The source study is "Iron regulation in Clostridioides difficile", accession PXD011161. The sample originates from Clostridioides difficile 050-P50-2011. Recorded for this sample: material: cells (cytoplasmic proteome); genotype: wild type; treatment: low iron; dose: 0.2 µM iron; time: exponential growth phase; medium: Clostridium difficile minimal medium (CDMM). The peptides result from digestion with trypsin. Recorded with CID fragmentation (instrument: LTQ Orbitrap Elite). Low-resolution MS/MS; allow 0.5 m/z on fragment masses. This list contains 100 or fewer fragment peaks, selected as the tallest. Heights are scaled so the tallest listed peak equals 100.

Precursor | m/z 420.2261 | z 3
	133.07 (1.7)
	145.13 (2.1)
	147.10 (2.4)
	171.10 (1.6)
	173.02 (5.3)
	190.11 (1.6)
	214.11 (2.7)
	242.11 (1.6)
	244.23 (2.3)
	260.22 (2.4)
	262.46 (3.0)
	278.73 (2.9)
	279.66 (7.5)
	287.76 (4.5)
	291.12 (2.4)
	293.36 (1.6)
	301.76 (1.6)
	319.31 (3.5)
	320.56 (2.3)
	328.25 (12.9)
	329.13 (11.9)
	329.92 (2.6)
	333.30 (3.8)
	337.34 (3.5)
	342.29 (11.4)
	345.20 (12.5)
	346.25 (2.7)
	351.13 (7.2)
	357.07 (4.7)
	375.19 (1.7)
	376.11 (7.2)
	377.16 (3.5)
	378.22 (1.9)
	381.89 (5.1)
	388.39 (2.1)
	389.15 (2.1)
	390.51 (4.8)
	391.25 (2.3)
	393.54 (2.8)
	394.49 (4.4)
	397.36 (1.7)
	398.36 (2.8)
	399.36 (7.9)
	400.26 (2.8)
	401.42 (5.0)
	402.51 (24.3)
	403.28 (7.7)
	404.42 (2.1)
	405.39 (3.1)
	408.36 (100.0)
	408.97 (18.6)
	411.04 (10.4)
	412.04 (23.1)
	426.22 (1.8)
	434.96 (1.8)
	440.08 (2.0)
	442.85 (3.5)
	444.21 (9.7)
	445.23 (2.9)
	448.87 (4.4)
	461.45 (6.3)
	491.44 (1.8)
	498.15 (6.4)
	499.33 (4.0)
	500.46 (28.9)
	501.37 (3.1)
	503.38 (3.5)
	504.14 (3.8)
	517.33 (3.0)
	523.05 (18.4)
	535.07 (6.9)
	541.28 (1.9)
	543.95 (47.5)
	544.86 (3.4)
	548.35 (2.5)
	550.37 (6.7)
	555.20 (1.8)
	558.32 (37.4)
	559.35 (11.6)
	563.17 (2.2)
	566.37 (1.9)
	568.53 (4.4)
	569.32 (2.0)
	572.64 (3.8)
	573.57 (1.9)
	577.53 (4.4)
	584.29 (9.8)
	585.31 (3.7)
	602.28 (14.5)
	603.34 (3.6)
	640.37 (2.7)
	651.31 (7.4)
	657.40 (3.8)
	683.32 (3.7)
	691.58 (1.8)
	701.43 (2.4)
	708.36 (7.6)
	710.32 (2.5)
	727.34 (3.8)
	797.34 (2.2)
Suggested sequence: DGSDKVVNVTPK [99%]
Modifications: none
Chemical formula: C53H91N15O20
Calculated monoisotopic mass: 1257.6565 Da
Precursor error: -0.0 ppm
Backbone bonds with an ion: 8 of 11
From protein: Zinc metalloprotease (CD630_21290, Q185R9)
Location: 172-183
Order not shown by the fragments: D1-G2, D4-V6
What each peak is: 147.10: y1 +K, 244.23: y2 +P, 345.20: y3 +T, 444.21: y4 +V, 558.32: y5 +N, 657.40: y6 +V, 500.46: y9(2+) +DKV, 543.95: y10(2+) +S, 260.22: b3 +DGS, 602.28: b6 +DKV, 701.43: b7 +V, 408.36: b8(2+) +N, 584.29: b6-18, 342.29: b7-18(2+), 328.25: y3-17 or y9-18(3+), 445.23: y4 iso1, 559.35: y5 iso1, 585.31: b6-18 iso1, 603.34: b6 iso1